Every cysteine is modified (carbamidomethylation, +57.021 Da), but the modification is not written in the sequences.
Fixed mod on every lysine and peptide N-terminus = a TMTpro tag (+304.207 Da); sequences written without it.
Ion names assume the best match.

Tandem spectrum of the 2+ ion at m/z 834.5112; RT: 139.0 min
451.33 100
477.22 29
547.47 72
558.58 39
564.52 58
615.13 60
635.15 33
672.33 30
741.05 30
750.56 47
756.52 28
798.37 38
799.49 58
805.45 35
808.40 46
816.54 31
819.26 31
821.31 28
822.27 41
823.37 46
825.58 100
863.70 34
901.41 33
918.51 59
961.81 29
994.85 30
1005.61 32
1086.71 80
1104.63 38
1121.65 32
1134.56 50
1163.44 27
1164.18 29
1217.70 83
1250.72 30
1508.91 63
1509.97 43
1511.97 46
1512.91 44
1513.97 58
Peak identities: parent-H2O 2+ = 825.58, y1 = 451.33, b8 = 1217.70, b2 = 547.47, b5 = 918.51, y2 = 564.52, y4 = 750.56, b7 = 1104.63, b4 = 805.45, y5 = 863.70, b6 = 1005.61, y7 = 1121.65, y8 = 1250.72
Possible sequences:
- LEEELSVLK: near certain
Monoisotopic mass: 1667.0002 Da | Matched intensity: 40% | Species: Homo sapiens | Precursor neutral mass: 1667.008 Da | Order taken from the database: none

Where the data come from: The sample originates from Homo sapiens. Conditions of this sample: strain: HEK293A; material: cells; extract: streptavidin pulldown of biotinylated proteins; multiplexed conditions: Galphaq(Q209L)-TurboID, Galphaq(wild type)-TurboID, TurboID-CaaX control. Cleaved with trypsin. Peptides were fragmented with CID and the spectra were recorded on Orbitrap Fusion. Low-resolution MS/MS; allow 0.5 m/z on fragment masses.